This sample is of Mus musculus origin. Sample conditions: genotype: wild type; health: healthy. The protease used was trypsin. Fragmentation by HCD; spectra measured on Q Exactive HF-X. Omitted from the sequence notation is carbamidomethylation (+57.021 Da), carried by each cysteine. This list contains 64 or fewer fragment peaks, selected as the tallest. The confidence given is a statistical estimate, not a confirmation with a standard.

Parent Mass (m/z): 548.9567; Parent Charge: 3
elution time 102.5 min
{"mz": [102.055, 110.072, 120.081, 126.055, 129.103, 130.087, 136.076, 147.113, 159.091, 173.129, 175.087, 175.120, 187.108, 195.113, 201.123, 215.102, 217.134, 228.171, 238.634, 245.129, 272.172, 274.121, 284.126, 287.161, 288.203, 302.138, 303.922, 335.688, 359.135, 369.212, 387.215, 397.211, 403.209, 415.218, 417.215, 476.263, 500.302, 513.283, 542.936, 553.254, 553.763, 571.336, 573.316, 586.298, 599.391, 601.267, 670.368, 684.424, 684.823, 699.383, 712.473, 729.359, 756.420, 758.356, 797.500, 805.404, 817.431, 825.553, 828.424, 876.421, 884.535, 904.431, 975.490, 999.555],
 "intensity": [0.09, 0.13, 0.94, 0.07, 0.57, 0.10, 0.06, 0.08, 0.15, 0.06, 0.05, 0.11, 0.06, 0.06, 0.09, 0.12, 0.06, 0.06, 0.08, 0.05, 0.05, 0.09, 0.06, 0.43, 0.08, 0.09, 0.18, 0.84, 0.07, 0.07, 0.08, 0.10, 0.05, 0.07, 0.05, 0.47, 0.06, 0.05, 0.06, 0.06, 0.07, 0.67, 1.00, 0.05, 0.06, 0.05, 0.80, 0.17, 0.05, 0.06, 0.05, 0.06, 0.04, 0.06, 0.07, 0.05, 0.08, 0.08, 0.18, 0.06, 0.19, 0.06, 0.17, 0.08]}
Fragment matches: {"573.316": "y5", "120.081": "imm F", "335.688": "y6++", "670.368": "y6", "476.263": "y4", "287.161": "y5++", "828.424": "b7", "975.490": "b8", "159.091": "imm W", "175.120": "y1", "102.055": "imm E", "817.431": "y7", "238.634": "y4++", "359.135": "int WGD", "195.113": "int PP", "699.383": "b6", "228.171": "b2", "217.134": "int FP-CO", "586.298": "b5", "245.129": "int FP"}
Possible peptides:
* VKWGDIEFPPPFGR: high, 99%
Chemical formula: C80H113N19O19
Precursor error: +1.4 ppm
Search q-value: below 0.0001
Species: Mus musculus
Looks chimeric with: VDSLIPWIR, charge 2, m/z 549.82; its peaks: b2 215.102, y2 288.203, b4 415.218, y4 571.336, y5 684.424, y6 797.500, y7 884.535